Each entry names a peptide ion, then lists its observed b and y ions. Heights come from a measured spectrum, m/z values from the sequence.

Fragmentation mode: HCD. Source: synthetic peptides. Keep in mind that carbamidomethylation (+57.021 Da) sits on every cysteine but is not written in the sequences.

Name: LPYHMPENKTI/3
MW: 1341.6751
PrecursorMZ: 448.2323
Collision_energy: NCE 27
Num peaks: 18
132.102 90 y1
211.144 30 b2
233.150 100 y2
256.137 10 b4++
351.195 190 y6++
361.245 30 y3
416.715 30 y7++
475.287 50 y4
485.245 130 y8++
511.266 130 b4
566.776 180 y9++
604.330 20 y5
606.298 140 b10++
615.303 999 y10++
642.307 40 b5
701.383 370 y6
832.423 110 y7
969.482 50 y8

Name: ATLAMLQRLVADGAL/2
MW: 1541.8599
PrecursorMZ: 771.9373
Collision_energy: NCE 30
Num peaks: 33
132.102 350 y1
173.092 210 b2
203.139 260 y2
260.160 140 y3
286.176 290 b3
357.213 500 b4
375.187 90 y4
443.252 759 b8++
446.225 270 y5
488.254 170 b5
499.794 220 b9++
545.293 80 y6
549.329 140 b10++
584.847 70 b11++
601.338 100 b6
642.361 60 b12++
658.377 20 y7
670.871 50 b13++
706.390 20 b14++
729.396 30 b7
814.478 240 y8
885.497 330 b8
942.537 350 y9
998.582 559 b9
1055.621 519 y10
1097.650 999 b10
1168.687 490 b11
1186.661 430 y11
1257.698 280 y12
1283.714 270 b12
1340.735 160 b13
1370.782 60 y13
1411.773 110 b14

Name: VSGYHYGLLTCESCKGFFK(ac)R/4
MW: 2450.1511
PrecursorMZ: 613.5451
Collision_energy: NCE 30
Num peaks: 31
175.119 50 y1
187.108 90 b2
345.224 30 y2
412.742 10 y6++
454.209 20 y10+++
487.892 10 y11+++
492.293 60 y3
492.758 40 y7++
536.274 110 y8++
544.251 20 b5
600.795 90 y9++
639.361 40 y4
680.810 220 y10++
682.329 270 y16+++
696.383 240 y5
731.334 320 y11++
736.684 20 y17+++
755.691 250 y18+++
764.336 20 b7
784.702 999 y19+++
787.876 160 y12++
824.478 70 y6
844.418 40 y13++
872.929 270 y14++
877.420 120 b8
954.461 230 y15++
984.508 30 y7
990.504 40 b9
1022.990 20 y16++
1071.540 40 y8
1200.583 20 y9

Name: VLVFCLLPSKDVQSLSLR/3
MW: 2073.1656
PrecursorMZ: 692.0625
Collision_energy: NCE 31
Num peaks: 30
175.119 70 y1
213.160 999 b2
288.203 20 y2
312.228 210 b3
375.235 80 y3
459.297 20 b4
488.319 50 y4
523.304 80 y9++
566.820 70 y10++
575.351 180 y5
579.341 20 b10++
615.346 919 y11++
619.327 20 b5
671.888 370 y12++
686.389 30 b12++
703.410 200 y6
728.430 130 y13++
802.478 120 y7
808.445 380 y14++
845.495 30 b7
881.980 589 y15++
917.505 160 y8
931.514 500 y16++
988.056 90 y17++
1045.600 40 y9
1132.632 60 y10
1229.685 719 y11
1272.702 20 b11
1342.769 60 y12
1455.853 20 y13

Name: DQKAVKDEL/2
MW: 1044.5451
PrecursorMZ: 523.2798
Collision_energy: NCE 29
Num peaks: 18
132.102 707 y1
244.093 621 b2
261.145 85 y2
372.188 158 b3
376.171 85 y3
393.211 146 b7++
401.737 500 y7++
443.225 305 b4
457.733 646 b8++
465.766 999 y8++
504.266 512 y4
542.293 390 b5
603.335 353 y5
670.388 122 b6
674.372 999 y6
785.415 231 b7
802.467 646 y7
914.458 146 b8

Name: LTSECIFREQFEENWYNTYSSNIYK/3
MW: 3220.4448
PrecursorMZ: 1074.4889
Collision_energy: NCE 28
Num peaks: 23
147.113 180 y1
215.139 180 b2
310.176 440 y2
423.260 100 y3
537.303 110 y4
624.335 170 y5
706.337 100 b11++
711.367 440 y6
835.380 110 b13++
874.430 370 y7
975.478 460 y8
985.441 120 b15++
1007.498 130 b8
1066.973 120 b16++
1089.521 999 y9
1136.541 110 b9
1252.584 759 y10
1264.599 320 b10
1411.667 260 b11
1438.664 120 y11
1540.710 170 b12
1552.707 100 y12
1669.753 120 b13

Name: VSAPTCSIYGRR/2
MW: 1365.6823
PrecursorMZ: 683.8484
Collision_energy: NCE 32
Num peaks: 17
175.119 340 y1
187.108 120 b2
258.145 30 b3
388.242 30 y3
456.229 50 y7++
506.753 40 y8++
551.305 50 y4
555.280 999 y9++
590.798 609 y10++
616.276 30 b6
634.314 370 y11++
664.389 40 y5
751.421 60 y6
911.452 40 y7
1012.499 70 y8
1109.552 130 y9
1192.578 160 b11

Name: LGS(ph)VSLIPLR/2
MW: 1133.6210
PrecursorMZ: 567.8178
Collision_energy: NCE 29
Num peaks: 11
171.113 60 b2
175.119 50 y1
288.203 10 y2
338.111 80 b3
385.256 889 y3
498.340 320 y4
611.424 270 y5
698.456 999 y6
797.524 120 y7
964.523 30 y8
1021.544 50 y9

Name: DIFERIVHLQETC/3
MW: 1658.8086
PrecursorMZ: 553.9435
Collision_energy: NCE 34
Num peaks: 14
179.048 999 y1
229.118 70 b2
280.096 110 y2
505.775 240 b8++
562.317 90 b9++
626.346 170 b10++
661.330 20 b5
690.867 170 b11++
716.356 30 y11++
741.391 50 b12++
774.414 20 b6
873.483 80 b7
1010.542 60 b8
1123.626 20 b9

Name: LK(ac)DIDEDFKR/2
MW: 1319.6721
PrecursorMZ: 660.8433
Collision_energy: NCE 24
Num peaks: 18
175.119 90 y1
284.197 480 b2
303.214 20 y2
399.224 310 b3
450.282 90 y3
512.308 50 b4
519.249 40 y8++
565.309 60 y4
604.301 440 y9++
627.335 70 b5
694.352 160 y5
809.379 270 y6
871.404 50 b7
922.463 220 y7
1018.473 10 b8
1037.490 999 y8
1146.568 10 b9
1207.595 40 y9

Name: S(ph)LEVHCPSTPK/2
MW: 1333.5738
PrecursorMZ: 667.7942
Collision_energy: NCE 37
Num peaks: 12
147.113 270 y1
244.166 999 y2
281.090 60 b2
345.213 80 y3
410.132 130 b3
413.697 190 y7++
463.232 50 y8++
529.298 430 y5
646.260 40 b5
689.329 380 y6
826.388 250 y7
925.456 180 y8

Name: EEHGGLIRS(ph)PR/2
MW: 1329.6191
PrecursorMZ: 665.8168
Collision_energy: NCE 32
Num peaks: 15
175.119 140 y1
272.172 999 y2
396.151 140 b3
439.170 50 y3
453.173 40 b4
510.194 50 b5
536.774 190 y9++
595.271 60 y4
601.296 40 y10++
623.278 30 b6
708.355 40 y5
736.362 30 b7
892.464 50 b8
935.482 130 y8
1072.541 30 y9

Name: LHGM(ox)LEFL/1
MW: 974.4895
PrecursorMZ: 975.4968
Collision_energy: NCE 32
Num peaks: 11
132.102 40 y1
251.150 999 b2
279.170 140 y2
308.172 559 b3
408.213 40 y3
455.207 719 b4
568.291 390 b5
697.334 589 b6
725.354 40 y6
844.402 390 b7
862.413 310 y7

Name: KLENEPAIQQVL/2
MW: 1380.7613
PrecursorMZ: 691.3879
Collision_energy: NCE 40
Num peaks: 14
132.102 170 y1
231.170 160 y2
242.186 60 b2
356.187 130 b6++
371.229 100 b3
391.706 30 b7++
485.272 40 b4
576.306 30 b10++
614.314 500 b5
711.367 50 b6
782.404 999 b7
895.488 500 b8
1023.547 190 b9
1151.605 40 b10